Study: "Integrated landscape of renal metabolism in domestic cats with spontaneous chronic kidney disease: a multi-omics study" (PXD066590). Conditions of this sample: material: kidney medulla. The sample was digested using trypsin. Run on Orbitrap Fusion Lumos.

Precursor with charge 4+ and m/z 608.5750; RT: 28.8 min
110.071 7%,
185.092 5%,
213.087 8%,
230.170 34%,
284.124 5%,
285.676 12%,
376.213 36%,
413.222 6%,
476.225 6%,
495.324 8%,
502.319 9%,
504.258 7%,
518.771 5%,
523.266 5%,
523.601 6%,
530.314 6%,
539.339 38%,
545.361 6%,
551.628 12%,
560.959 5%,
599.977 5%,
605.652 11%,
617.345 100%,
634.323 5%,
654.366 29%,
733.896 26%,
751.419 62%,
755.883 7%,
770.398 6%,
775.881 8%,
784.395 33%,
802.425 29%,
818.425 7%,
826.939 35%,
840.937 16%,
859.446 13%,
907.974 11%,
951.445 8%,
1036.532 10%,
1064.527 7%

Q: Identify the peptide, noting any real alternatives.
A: SGK(+229.16)DPNHYRPEGLPDK(+229.16)Y, firm

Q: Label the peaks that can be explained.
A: immonium H = 110.071, int DP-CO = 185.092, int DP = 213.087, intact tag = 230.170, int PEG = 284.124, y4++ = 376.213, b3+ = 502.319, b11+++ = 504.258, b12+++ = 523.266, b12+++ isotope = 523.601, int GK(+229.16)D = 530.314, y2+ = 539.339, b13+++ = 560.959, y13+++ = 605.652, b4+ = 617.345, b9-NH3++ = 634.323, y3+ = 654.366, y10++ = 733.896, y4+ = 751.419, b11++ = 755.883, b12-NH3++ = 775.881, b12++ = 784.395, y11++ = 802.425, b13++ = 840.937, y12++ = 859.446, y13++ = 907.974